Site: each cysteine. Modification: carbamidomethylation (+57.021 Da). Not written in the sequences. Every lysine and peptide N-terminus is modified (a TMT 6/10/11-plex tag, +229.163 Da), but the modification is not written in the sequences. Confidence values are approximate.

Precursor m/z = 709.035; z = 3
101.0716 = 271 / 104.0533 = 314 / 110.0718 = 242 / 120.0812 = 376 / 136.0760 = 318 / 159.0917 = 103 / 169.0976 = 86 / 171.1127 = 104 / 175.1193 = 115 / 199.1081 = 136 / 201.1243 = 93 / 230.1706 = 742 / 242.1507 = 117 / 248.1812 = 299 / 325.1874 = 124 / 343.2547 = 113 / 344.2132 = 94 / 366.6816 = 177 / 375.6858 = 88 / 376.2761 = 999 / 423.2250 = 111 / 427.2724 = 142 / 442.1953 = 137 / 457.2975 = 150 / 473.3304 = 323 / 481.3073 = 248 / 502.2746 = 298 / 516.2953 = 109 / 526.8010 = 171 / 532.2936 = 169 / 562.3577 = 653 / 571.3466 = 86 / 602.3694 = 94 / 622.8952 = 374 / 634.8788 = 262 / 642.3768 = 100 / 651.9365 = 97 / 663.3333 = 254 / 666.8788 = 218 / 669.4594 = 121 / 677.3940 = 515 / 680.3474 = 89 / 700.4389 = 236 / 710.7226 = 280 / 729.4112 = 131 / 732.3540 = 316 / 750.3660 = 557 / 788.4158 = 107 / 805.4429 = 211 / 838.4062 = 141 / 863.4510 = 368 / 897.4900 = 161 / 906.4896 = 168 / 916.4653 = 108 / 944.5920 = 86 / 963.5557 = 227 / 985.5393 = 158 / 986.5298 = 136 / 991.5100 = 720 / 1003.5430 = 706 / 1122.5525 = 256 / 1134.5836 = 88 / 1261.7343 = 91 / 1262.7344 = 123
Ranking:
- SQSMSLQMPTQDWK (99%)
Molecular formula: C86[13C]8H151N21[15N]2O28S2
Monoisotopic mass: 2124.0749 Da
Share of listed intensity explained: 54%
Bonds covered: 10 of 13
Residues whose order the peaks leave open: S1-S3, Q11-D12
Identified fragments: imm Q (101.0716), imm M (104.0533), imm W (159.0917), internal PT-CO (171.1127), internal PT (199.1081), internal SL (201.1243), intact tag (230.1706), internal LQ (242.1507), y1 (376.2761), internal PTQD (442.1953), y6^2 (502.2746), b3 (532.2936), y2 (562.3577), b4 (663.3333), b5-H2O (732.3540), b5 (750.3660), y4-NH3 (788.4158), y4 (805.4429), b6 (863.4510), y5 (906.4896), y6-H2O (985.5393), b7 (991.5100), y6 (1003.5430), b8 (1122.5525), y7 (1134.5836)

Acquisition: Sample: Rattus norvegicus. Protease: trypsin. Fragmentation by HCD; spectra measured on Q Exactive HF.